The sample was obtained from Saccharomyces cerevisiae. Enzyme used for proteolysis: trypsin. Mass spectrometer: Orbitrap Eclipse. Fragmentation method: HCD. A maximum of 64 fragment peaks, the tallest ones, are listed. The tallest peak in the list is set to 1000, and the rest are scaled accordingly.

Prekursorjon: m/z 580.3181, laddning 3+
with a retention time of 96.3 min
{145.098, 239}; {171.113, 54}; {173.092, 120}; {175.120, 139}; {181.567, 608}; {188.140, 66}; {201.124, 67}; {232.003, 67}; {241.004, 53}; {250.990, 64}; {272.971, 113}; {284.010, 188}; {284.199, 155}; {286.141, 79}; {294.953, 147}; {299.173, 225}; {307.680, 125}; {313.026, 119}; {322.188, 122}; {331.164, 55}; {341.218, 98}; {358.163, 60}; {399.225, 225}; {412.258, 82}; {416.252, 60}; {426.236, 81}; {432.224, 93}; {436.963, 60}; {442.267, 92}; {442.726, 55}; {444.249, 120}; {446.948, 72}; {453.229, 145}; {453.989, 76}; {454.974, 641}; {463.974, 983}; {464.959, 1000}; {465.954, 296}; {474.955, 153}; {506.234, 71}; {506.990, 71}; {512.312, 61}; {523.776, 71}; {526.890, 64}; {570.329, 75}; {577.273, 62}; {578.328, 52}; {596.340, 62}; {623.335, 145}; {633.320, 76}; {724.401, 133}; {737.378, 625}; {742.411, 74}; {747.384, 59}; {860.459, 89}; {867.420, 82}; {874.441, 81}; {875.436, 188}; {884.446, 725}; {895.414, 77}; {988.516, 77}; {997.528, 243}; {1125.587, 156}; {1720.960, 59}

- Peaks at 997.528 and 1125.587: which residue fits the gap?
  The separation is 128.059, consistent with glutamine (Q) at residue mass 128.059.

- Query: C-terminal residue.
  R, arginine.

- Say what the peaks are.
  y1 +R (175.120), y2 +F (322.188), y3 +M (453.229), y4 +K(ac) (623.335), y5 +N (737.378), y6 +F (884.446), y6++ (442.726), y7 +I (997.528), y8 +Q (1125.587), b2 +TA (173.092), b4 +TG (331.164), b5 +I (444.249), b6++ +K(ac) (307.680), b7 +Q (742.411), y6-NH3 (867.420), b5-H2O (426.236), b6-H2O (596.340), b7-H2O (724.401), a2 (145.098), a5 (416.252), int GIK(ac) (341.218), int IK(ac)Q (412.258), int FNK(ac) (432.224), int TGIK(ac) (442.267)

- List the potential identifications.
    TATGIK(ac)QIFNK(ac)MFR (fairly confident)

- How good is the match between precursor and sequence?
  Error +5.1 ppm vs. calculated m/z 580.3151.